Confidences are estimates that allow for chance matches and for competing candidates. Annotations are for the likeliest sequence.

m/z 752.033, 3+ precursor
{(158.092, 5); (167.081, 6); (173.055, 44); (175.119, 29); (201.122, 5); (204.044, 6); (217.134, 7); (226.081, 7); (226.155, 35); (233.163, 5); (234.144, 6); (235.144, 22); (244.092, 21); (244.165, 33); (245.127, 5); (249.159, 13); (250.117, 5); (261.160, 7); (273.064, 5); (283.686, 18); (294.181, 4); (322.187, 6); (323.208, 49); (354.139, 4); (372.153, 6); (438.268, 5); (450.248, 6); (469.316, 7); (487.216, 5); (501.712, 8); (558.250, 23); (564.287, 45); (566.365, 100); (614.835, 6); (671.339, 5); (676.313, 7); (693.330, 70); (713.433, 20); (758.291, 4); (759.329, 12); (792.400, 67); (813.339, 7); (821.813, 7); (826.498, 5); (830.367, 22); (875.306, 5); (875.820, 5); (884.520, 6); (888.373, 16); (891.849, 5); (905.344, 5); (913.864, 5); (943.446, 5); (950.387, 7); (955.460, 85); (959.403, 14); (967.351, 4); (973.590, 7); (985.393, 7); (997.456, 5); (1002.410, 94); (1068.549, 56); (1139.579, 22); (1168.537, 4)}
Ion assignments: 175.119 y1 +R, 322.187 y2 +F, 450.248 y3 +Q, 564.287 y4 +N, 693.330 y5 +E, 792.400 y6 +V, 955.460 y7 +Y, 1068.549 y8 +L, 1139.579 y9 +A, 173.055 b1 +(carb)-E, 244.092 b2 +A, 759.329 b7, 888.373 b8 +E, 1002.410 b9 +N, 501.712 b9++, 558.250 b10++ +L, 158.092 y1-NH3, 676.313 y5-NH3, 226.081 b2-H2O, 985.393 b9-NH3, 1168.537 b11-H2O, 354.139 int(ENQ-H2O), 372.153 int(ENQ), 487.216 int(KDEN)
Best hit: (carb)-EAGSQKDENLALYVENQFR
ID confidence: firm
Mods: carbamylation on the N-terminus | Bonds covered: 14 of 18 | Protein match: Transferrin receptor protein 1 (TFRC, P02786) | Protein positions: 156-174 | Precursor neutral mass: 2253.077 Da | Residues the ladder does not order: G3-D7

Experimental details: The sample derives from Homo sapiens. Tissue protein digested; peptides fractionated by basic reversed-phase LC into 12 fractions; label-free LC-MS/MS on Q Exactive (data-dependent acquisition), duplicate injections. Sample conditions: material: lung tissue; clinical group: lung squamous cell carcinoma tumor; method: label-free LC-MS/MS, Q Exactive, basic reversed-phase fractionation; fraction: bRPLC fraction 01. Protease: trypsin. The data were collected using HCD fragmentation.